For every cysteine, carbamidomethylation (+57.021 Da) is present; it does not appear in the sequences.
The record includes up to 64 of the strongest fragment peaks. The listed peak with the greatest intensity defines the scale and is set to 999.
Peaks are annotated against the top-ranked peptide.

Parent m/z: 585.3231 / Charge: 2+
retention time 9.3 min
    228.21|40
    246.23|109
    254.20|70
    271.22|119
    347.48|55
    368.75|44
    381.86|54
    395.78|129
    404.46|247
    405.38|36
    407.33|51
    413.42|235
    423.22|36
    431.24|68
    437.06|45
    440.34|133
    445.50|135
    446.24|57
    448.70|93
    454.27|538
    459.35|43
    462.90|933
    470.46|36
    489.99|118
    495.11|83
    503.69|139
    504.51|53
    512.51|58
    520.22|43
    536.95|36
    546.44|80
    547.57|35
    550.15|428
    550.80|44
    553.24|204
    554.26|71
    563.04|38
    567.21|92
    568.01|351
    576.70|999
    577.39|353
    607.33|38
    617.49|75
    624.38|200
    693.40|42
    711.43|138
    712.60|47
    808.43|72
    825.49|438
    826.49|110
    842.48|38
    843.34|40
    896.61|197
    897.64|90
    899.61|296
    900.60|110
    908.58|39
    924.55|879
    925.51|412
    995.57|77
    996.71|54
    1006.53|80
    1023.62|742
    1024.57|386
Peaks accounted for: 576.70: precursor-H2O++, 462.90: b9++, 924.55: b9+, 1023.62: b10+, 825.49: b8+, 925.51: b9+ M+1, 1024.57: b10+ M+1, 899.61: y9+, 553.24: b5+, 624.38: b6+, 711.43: b7+, 271.22: b2+, 826.49: b8+ M+1, 900.60: y9+ M+1, 246.23: y2+, 1006.53: b10-NH3+, 546.44: y5+, 995.57: a10+, 617.49: y6+, 808.43: b8-NH3+, 554.26: b5+ M+1, 254.20: b2-NH3+, 407.33: b4-H2O+, 712.60: b7+ M+1, 459.35: y4+, 693.40: b7-H2O+, 228.21: y2-H2O+, 842.48: y8+, 607.33: b6-NH3+, 547.57: y5+ M+1
Potential peptides:
1. NRGPQASNVVK (secure, 99%)
Modified residues: none
Calculated monoisotopic mass: 1168.6313 Da
Bond coverage: 8 of 10
Protein: Cold shock protein CspD (cspD, P51777)
Observed mass: 1168.632 Da
Cleavage: one end was not made by the enzyme
Order not shown by the fragments: N1-R2, P4-Q5

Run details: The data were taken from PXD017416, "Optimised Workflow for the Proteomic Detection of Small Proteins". Sample source (organism): Bacillus subtilis subsp. subtilis str. 168. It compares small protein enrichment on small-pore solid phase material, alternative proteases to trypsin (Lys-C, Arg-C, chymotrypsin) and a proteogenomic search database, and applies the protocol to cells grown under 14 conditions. Sample details: strain: 168 trp+; material: cells (intracellular proteins); extract: Lys-C digest; method: LTQ Orbitrap Elite, CID. The enzyme used for digestion was trypsin. Frag. method: CID. Fragment tolerance: 0.5 m/z.